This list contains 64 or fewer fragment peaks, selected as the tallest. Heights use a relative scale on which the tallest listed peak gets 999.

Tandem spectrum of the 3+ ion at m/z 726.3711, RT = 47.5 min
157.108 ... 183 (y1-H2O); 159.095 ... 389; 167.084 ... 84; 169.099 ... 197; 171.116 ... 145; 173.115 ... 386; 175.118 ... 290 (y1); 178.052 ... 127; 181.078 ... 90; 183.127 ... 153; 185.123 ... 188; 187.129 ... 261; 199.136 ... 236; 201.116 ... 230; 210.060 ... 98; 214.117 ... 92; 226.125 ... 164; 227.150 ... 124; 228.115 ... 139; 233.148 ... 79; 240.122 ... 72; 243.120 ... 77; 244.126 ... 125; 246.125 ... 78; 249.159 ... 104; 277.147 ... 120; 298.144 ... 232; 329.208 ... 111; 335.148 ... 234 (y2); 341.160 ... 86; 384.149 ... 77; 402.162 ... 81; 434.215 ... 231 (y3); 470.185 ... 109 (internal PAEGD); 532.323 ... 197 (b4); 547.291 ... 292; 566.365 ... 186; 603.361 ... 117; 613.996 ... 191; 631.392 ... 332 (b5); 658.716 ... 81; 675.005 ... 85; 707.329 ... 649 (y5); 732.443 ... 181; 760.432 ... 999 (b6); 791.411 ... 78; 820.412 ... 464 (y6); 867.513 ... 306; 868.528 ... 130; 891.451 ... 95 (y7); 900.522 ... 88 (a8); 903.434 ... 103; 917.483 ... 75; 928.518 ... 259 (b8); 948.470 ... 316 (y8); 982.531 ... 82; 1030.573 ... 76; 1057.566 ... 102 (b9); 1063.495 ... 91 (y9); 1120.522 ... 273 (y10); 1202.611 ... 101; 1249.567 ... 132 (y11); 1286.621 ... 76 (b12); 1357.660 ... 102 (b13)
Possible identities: {"RYLVVEPAEGDGALC[+57.0215]LVC[+57.0215]R": "firm"}
Mods: carbamidomethylation on C15 and carbamidomethylation on C18 | Molecular formula: C93H153N27O29S2 | Calculated monoisotopic mass: 2176.0769 Da | Bond coverage: 13 of 18 | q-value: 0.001 | Protein: EPM2A-interacting protein 1 (Epm2aip1, Q8VEH5) | Position in protein: 25-43 | Species: Mus musculus | Peptide ends: one end was not made by the enzyme | Residues the ladder does not order: R1-V4, P7-A8, C15-L16

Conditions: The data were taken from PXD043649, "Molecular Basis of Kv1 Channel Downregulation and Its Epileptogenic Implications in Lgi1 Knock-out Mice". This sample is of Mus musculus origin. The proteins were cleaved with trypsin. Mass spectrometer: Q Exactive.